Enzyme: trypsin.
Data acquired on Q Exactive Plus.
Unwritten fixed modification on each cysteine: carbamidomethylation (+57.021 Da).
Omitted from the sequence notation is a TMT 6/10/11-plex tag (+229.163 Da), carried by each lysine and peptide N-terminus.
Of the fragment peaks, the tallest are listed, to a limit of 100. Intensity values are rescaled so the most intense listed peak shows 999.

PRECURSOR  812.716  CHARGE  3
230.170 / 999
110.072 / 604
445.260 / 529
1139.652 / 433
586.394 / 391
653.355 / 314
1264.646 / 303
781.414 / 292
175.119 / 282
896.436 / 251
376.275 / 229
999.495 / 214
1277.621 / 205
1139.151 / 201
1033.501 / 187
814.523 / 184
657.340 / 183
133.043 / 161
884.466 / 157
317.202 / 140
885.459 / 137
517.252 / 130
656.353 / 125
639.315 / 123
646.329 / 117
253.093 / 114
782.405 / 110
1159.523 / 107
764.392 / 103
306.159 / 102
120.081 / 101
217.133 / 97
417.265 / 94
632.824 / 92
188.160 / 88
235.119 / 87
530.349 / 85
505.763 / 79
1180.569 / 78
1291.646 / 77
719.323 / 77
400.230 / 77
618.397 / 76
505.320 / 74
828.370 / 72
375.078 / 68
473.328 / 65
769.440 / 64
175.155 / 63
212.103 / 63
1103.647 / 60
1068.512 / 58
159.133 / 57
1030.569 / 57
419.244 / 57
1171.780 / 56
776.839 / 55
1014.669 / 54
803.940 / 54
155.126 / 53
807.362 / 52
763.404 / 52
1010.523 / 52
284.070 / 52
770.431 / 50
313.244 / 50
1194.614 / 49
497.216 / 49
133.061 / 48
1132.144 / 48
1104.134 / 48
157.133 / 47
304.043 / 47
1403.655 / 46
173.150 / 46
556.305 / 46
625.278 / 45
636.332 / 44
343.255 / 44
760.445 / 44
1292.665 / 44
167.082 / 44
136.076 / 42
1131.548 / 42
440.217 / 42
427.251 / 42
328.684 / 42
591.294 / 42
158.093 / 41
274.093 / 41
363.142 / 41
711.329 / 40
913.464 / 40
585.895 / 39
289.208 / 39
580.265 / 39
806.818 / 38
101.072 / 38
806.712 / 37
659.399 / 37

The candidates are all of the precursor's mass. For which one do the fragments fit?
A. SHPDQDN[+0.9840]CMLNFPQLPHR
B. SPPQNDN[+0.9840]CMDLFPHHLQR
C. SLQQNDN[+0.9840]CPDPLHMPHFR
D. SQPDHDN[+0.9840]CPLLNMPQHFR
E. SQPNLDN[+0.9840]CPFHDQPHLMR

E. Matched b and y ions stand at 2 for A, 2 for B, 3 for C, 4 for D and 23 for E.

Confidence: 0.99
Ion assignments: {"immonium Q": 101.072, "immonium H": 110.072, "immonium F": 120.081, "immonium C(cam)": 133.043, "y1-NH3+": 158.093, "y1+": 175.119, "internal-PN": 212.103, "cleaved tag": 230.170, "internal-PH": 235.119, "internal-HD": 253.093, "a1+": 289.208, "y2+": 306.159, "b1+": 317.202, "a2+": 417.265, "y3+": 419.244, "b2-H2O+": 427.251, "internal-PNLD": 440.217, "b2+": 445.260, "internal-PFHD": 497.216, "y8++": 517.252, "y4+": 556.305, "internal-PFHDQ": 625.278, "y5-NH3+": 636.332, "y10++": 639.315, "y5+": 653.355, "b4+": 656.353, "y11++": 719.323, "y6-NH3+": 764.392, "b5+": 769.440, "y12++": 776.839, "y6+": 781.414, "p-H2O+++": 806.712, "b12++": 828.370, "b6+": 884.466, "y7+": 896.436, "b7+": 999.495, "y8+": 1033.501, "b8+": 1159.523, "y9+": 1180.569, "y10+": 1277.621, "b10+": 1403.655}